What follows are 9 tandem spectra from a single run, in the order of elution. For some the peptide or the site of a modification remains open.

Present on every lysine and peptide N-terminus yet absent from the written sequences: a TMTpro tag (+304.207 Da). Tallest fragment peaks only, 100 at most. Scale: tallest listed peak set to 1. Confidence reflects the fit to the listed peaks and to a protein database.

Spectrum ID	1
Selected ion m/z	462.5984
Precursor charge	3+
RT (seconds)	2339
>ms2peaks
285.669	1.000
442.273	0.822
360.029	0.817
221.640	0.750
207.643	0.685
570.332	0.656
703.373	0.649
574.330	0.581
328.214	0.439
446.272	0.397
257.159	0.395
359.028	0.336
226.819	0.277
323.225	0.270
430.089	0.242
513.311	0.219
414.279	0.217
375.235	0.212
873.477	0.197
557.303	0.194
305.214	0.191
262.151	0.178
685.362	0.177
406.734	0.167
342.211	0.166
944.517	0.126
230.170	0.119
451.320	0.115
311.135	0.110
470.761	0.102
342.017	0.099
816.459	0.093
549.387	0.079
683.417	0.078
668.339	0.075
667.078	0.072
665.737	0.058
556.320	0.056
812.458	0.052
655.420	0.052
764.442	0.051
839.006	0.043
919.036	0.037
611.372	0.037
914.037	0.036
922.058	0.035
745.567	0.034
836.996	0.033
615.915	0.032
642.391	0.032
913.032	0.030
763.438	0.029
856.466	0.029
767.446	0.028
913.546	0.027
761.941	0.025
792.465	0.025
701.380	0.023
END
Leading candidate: HAGIEQAISR
Certainty: very strong, 99%
Assigned peaks: 221.640 (b1++); 257.159 (b2++); 262.151 (y2+); 285.669 (b3++); 305.214 (intact tag); 342.211 (b4++); 375.235 (y3+); 406.734 (b5++); 414.279 (a1+); 442.273 (b1+); 446.272 (y4+); 470.761 (b6++); 513.311 (b2+); 556.320 (y5-H2O+); 557.303 (y5-NH3+); 570.332 (b3+); 574.330 (y5+); 655.420 (a4+); 683.417 (b4+); 685.362 (y6-H2O+); 703.373 (y6+); 812.458 (b5+); 816.459 (y7+); 873.477 (y8+); 944.517 (y9+)

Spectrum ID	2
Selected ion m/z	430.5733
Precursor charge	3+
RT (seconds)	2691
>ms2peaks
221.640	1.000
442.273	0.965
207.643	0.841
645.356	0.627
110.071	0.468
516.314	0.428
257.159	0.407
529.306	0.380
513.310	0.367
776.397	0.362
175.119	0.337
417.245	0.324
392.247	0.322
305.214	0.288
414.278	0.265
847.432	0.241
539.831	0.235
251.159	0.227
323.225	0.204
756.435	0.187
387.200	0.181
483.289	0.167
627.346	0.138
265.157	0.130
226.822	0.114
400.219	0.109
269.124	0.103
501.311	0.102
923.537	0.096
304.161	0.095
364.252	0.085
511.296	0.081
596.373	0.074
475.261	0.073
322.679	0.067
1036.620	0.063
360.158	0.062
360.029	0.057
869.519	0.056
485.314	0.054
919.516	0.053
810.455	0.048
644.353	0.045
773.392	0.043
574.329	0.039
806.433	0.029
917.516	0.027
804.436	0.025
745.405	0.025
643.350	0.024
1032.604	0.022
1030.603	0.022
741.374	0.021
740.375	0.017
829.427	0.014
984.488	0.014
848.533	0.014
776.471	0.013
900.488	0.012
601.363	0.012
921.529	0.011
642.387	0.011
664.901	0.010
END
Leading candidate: HAMEVLER with an M+1 precursor
Certainty: very strong, 99%
Assigned peaks: 110.071 (immonium H); 175.119 (y1+); 221.640 (b1++); 257.159 (b2++); 304.161 (y2+); 305.214 (intact tag); 322.679 (b3++); 360.158 (int(MEV)); 387.200 (b4++); 400.219 (y3-NH3+); 414.278 (a1+); 417.245 (y3+); 442.273 (b1+); 485.314 (a2+); 513.310 (b2+); 516.314 (y4+); 627.346 (y5-H2O+); 644.353 (b3+); 645.356 (y5+); 773.392 (b4+); 776.397 (y6+); 829.427 (y7-H2O+); 847.432 (y7+)

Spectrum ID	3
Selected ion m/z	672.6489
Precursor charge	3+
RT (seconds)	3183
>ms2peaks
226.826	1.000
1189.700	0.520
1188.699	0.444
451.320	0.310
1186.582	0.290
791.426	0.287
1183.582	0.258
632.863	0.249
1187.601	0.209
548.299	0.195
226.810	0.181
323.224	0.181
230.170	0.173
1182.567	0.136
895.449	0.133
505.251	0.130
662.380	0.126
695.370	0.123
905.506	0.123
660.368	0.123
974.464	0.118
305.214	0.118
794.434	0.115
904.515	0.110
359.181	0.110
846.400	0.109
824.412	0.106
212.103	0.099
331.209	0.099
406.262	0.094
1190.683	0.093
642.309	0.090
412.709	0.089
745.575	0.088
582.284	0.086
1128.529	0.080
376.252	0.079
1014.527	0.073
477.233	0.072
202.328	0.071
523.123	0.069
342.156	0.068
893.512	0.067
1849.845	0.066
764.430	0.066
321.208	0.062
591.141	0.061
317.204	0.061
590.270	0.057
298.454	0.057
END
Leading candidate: ENFEAM[Oxidation]QGFHAGW[Oxidation]R
Certainty: very weak, 35%
Assigned peaks: 305.214 (intact tag); 359.181 (y2-H2O+); 406.262 (a1+); 505.251 (y4+); 548.299 (b2+); 642.309 (y5+); 695.370 (b3+); 824.412 (b4+); 846.400 (y7+); 895.449 (b5+); 974.464 (y8+); 1128.529 (y10-CH4SO+)

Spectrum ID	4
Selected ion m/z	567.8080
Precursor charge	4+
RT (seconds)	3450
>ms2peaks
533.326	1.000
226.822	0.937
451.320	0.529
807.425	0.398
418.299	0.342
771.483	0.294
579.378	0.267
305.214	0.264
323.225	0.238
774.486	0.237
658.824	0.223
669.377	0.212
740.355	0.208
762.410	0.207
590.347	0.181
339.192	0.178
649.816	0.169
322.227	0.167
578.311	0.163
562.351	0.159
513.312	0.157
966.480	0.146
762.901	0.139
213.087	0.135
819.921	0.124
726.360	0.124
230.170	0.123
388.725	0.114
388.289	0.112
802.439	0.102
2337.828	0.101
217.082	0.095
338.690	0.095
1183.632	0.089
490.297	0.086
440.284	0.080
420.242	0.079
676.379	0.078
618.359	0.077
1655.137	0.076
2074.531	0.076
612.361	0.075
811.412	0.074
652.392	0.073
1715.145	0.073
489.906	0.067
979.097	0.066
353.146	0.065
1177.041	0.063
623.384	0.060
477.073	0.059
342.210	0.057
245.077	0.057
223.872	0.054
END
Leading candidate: IDPN[Deamidated]GENDRYPLQK
Certainty: strong, 95%
Assigned peaks: 305.214 (intact tag); 418.299 (b1+); 451.320 (y1+); 533.326 (b2+); 562.351 (y2-NH3+); 579.378 (y2+); 612.361 (y7++); 649.816 (b9-H2O++); 658.824 (b9++); 669.377 (y8++); 740.355 (b10++); 762.410 (y10++); 811.412 (y11-NH3++); 819.921 (y11++)

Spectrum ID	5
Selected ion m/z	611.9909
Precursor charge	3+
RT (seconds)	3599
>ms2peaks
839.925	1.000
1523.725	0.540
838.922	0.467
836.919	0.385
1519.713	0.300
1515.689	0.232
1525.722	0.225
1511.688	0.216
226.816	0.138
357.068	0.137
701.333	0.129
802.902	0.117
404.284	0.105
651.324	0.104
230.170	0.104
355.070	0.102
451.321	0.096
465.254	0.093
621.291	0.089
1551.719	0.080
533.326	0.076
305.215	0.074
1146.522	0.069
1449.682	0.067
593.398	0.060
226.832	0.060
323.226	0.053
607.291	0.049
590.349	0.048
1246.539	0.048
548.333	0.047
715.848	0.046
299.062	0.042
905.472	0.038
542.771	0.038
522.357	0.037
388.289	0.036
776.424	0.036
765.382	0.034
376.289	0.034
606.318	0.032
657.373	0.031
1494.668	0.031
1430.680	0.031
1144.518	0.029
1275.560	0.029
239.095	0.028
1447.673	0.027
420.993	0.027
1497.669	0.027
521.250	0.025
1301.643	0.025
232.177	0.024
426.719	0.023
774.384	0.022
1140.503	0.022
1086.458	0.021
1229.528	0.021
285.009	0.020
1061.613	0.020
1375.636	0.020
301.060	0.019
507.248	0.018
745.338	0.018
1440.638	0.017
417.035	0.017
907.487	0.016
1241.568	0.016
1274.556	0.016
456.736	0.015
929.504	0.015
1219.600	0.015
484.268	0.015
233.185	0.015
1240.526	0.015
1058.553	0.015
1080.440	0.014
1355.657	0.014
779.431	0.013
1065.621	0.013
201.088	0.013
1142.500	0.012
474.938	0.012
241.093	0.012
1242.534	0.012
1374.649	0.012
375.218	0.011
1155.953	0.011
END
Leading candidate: VEGWENAEAAK with a sodium ion in place of a proton (+21.982 Da) (unlocalised)
Certainty: weak, 40%
Assigned peaks: 305.215 (intact tag); 376.289 (a1+); 404.284 (b1+); 451.321 (y1+); 456.736 (y6-NH3++); 465.254 (y6++); 522.357 (y2+); 533.326 (b2+); 590.349 (b3+); 593.398 (y3+); 606.318 (precursor-NH3+++); 651.324 (y9++); 715.848 (y10++); 776.424 (b4+); 905.472 (b5+); 929.504 (y6+); 1058.553 (y7+); 1241.568 (b8+); 1301.643 (y9+); 1430.680 (y10+)

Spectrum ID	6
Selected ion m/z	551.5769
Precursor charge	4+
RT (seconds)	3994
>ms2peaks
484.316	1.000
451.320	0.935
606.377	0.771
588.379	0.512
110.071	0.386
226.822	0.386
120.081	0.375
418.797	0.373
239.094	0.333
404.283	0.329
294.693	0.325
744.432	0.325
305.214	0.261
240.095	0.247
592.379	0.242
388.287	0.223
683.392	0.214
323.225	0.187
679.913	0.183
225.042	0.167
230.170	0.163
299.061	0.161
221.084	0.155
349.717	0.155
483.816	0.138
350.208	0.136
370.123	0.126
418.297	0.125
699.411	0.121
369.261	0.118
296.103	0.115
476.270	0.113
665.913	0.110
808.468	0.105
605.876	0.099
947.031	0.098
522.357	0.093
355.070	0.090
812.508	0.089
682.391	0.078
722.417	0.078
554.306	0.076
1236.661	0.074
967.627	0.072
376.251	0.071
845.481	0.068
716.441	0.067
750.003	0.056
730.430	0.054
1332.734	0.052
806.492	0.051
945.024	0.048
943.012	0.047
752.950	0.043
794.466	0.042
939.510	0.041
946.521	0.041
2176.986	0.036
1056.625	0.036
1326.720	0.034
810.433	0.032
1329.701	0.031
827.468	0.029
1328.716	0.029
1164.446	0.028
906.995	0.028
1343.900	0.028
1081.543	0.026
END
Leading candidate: KVMPFFEQHK
Certainty: very strong, 99%
Assigned peaks: 110.071 (immonium H); 120.081 (immonium F); 294.693 (y2++); 305.214 (intact tag); 350.208 (y3-NH3++); 369.261 (b1++); 418.797 (b2++); 451.320 (y1+); 484.316 (b3++); 588.379 (y2+); 606.377 (b5++); 679.913 (b6++); 699.411 (y3-NH3+); 716.441 (y3+); 744.432 (b7++); 808.468 (b8++); 827.468 (y4-H2O+); 845.481 (y4+); 967.627 (b3+); 1236.661 (y7+)

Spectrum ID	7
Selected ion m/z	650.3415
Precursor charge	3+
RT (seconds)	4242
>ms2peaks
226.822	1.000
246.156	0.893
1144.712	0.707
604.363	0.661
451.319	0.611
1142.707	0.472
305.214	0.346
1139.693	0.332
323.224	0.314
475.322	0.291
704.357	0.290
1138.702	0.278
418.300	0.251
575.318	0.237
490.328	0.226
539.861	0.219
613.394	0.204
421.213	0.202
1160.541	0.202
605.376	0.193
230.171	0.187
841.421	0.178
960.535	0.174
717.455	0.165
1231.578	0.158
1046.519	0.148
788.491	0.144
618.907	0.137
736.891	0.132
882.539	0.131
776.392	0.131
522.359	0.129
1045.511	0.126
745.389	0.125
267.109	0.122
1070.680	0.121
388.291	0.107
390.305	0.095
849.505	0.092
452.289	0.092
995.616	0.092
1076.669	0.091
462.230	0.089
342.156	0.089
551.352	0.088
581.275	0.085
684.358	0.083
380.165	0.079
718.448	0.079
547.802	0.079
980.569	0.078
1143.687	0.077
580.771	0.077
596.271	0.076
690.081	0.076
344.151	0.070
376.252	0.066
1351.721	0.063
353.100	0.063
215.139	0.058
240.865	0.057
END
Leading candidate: GIELAN[Deamidated]GFHELTDAR with an M+1 precursor
Certainty: strong, 90%
Assigned peaks: 246.156 (y2+); 305.214 (intact tag); 342.156 (int(GFH)); 344.151 (y3-NH3+); 421.213 (y7++); 462.230 (y4+); 475.322 (b2+); 575.318 (y5+); 580.771 (y10++); 581.275 (y10++ iso1); 604.363 (b3+); 704.357 (y6+); 717.455 (b4+); 788.491 (b5+); 841.421 (y7+); 960.535 (b7+); 1045.511 (y9+); 1046.519 (y9+ iso1); 1160.541 (y10+); 1231.578 (y11+)

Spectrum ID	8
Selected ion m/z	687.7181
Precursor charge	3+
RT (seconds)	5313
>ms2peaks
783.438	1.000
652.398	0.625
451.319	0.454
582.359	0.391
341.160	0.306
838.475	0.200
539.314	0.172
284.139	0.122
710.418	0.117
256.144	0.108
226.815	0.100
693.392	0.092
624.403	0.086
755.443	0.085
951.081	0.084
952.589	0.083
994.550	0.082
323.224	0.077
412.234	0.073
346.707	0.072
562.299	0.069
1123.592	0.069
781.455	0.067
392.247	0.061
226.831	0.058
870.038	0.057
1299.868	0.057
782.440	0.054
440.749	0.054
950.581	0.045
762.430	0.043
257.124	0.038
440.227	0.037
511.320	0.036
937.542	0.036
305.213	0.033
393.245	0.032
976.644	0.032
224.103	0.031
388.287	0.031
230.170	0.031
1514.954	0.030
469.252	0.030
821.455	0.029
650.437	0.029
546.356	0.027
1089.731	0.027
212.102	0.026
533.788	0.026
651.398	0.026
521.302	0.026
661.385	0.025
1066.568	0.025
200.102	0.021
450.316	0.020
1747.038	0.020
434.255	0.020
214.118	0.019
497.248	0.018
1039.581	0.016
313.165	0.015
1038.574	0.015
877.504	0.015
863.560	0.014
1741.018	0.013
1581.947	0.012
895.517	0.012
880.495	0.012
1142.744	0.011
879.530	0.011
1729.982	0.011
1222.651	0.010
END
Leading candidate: SFLMPWGVGAQMK with an M+1 precursor
Certainty: very strong, 99%
Assigned peaks: 200.102 (int(AQ)); 214.118 (int(GVG)); 256.144 (int(PW-CO)); 257.124 (int(GAQ)); 284.139 (int(PW)); 305.213 (intact tag); 341.160 (int(PWG)); 392.247 (b1+); 440.227 (int(PWGV)); 451.319 (y1+); 497.248 (int(PWGVG)); 511.320 (a2+); 521.302 (b2-H2O+); 539.314 (b2+); 582.359 (y2+); 624.403 (a3+); 652.398 (b3+); 693.392 (y3-NH3+); 710.418 (y3+); 755.443 (a4+); 781.455 (y4+); 783.438 (b4+); 821.455 (y5-NH3+); 838.475 (y5+); 880.495 (b5+); 937.542 (y6+); 1038.574 (a6+); 1039.581 (a6+ iso1); 1066.568 (b6+); 1123.592 (b7+); 1222.651 (b8+)

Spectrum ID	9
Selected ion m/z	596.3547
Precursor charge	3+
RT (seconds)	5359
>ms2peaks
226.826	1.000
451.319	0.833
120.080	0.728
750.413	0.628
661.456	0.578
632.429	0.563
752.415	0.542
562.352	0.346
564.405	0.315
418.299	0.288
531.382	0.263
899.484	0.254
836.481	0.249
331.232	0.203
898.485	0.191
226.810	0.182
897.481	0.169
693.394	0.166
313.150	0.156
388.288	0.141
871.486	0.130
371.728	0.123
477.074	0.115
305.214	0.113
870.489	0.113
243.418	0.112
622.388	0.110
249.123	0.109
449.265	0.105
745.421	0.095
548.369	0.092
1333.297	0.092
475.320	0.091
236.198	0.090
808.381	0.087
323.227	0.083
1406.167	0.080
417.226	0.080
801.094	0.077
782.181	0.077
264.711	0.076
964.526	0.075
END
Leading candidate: SGLMGFLN[Deamidated]PLK with an M+1 precursor
Certainty: strong, 85%
Assigned peaks: 120.080 (immonium F); 305.214 (intact tag); 331.232 (y3++); 449.265 (b2+); 451.319 (y1+); 562.352 (b3+); 564.405 (y2+); 661.456 (y3+); 693.394 (b4+); 750.413 (b5+); 897.481 (b6+); 898.485 (b6+ iso1)

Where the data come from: The digesting enzyme was trypsin. Which instrument? Orbitrap Fusion Lumos.